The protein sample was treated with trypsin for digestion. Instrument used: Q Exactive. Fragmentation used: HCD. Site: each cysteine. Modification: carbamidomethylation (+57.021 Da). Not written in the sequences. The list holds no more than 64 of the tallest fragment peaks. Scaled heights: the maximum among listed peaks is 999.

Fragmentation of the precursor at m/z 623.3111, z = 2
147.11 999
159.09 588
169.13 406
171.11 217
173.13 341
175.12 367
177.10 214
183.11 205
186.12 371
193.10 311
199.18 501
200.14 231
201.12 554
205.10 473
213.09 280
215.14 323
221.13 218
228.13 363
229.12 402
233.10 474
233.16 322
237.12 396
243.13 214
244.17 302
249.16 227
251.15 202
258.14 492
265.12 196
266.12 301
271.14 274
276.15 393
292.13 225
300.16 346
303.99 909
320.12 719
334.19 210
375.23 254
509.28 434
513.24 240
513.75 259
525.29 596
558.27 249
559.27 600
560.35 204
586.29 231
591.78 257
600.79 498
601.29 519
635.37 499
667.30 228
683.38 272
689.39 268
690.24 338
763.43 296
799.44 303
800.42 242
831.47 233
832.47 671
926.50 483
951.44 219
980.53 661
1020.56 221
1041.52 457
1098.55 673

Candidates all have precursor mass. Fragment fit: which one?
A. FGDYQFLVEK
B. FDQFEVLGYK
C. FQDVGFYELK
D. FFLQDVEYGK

Option: A; peptide: FGDYQFLVEK.

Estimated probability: 99%
Annotated peaks:
ion	m/z
y1	147.11
a2	177.10
b2	205.10
y2-H2O	258.14
y2	276.15
a3	292.13
b3	320.12
y3	375.23
y5	635.37
y6	763.43
y7	926.50
y8	1041.52
y9	1098.55